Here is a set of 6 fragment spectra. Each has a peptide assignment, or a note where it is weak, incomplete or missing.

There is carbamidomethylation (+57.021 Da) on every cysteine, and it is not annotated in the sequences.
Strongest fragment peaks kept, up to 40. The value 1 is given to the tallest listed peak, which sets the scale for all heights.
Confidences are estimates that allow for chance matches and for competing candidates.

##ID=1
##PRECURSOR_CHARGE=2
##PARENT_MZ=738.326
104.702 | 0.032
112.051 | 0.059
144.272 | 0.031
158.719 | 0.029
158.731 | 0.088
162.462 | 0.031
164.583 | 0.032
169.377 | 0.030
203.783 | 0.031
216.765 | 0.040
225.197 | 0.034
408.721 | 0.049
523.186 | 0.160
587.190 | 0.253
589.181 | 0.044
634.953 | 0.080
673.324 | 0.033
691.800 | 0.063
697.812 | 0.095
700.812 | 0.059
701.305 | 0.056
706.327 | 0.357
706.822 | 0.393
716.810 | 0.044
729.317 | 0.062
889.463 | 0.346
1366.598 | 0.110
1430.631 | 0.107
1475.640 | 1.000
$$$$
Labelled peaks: nothing assigned
Peptide matches: no reliable match

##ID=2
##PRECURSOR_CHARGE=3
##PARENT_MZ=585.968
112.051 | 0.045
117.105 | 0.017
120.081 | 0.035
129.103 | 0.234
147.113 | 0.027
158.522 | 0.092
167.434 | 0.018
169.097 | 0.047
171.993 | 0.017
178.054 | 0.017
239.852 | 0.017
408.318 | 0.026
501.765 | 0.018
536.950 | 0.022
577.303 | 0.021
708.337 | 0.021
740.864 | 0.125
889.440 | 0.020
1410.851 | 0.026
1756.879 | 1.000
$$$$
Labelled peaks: nothing assigned
Peptide matches: unidentified

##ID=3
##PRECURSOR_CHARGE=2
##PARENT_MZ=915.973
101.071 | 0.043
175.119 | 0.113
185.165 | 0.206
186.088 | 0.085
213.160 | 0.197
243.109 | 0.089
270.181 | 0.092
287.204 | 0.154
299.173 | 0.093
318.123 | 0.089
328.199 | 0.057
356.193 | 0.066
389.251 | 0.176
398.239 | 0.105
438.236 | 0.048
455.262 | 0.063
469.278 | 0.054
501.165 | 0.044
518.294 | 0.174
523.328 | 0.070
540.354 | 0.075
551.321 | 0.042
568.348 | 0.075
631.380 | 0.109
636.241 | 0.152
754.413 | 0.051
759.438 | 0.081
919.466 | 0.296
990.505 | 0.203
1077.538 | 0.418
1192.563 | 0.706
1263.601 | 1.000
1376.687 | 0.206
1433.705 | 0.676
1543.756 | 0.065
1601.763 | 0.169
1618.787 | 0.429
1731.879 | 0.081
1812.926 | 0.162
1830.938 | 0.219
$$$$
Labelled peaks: nothing assigned
Peptide matches: no reliable match

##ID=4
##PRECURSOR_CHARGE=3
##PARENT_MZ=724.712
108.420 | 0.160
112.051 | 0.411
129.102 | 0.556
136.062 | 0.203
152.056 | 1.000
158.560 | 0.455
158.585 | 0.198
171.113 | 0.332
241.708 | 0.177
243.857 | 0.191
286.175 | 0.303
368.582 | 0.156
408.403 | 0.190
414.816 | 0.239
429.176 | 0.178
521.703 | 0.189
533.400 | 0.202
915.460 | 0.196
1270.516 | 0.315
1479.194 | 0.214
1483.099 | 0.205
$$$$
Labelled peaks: nothing assigned
Peptide matches: no reliable match

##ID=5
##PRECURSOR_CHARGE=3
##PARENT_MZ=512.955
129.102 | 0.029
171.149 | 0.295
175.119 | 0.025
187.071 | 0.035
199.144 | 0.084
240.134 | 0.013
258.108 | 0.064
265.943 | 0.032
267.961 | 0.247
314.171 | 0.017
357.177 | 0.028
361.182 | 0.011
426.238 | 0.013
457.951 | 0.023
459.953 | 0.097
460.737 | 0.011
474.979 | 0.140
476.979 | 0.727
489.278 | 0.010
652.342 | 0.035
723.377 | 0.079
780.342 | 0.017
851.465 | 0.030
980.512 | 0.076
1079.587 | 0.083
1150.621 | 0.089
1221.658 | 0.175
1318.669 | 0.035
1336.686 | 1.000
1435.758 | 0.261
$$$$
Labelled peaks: nothing assigned
Peptide matches: no confident match

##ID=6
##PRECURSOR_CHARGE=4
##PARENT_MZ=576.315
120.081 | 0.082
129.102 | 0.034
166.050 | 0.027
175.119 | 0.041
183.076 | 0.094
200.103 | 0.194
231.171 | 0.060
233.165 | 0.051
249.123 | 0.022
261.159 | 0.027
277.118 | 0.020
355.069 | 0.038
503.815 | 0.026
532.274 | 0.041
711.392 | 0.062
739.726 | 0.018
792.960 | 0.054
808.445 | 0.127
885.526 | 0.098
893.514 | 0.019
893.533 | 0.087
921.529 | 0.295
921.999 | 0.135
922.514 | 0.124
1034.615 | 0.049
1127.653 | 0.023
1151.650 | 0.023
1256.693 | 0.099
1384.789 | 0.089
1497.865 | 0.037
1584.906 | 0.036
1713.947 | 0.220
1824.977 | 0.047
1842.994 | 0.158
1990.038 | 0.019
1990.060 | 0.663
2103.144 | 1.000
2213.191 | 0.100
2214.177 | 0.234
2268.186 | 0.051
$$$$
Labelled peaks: nothing assigned
Peptide matches: not identified

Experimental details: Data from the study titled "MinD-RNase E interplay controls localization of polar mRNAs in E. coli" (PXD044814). Material from Escherichia coli was analysed. Digestion was done with trypsin. Instrument of acquisition: Q Exactive Plus. Note that fragments of known charge are reported as if singly charged.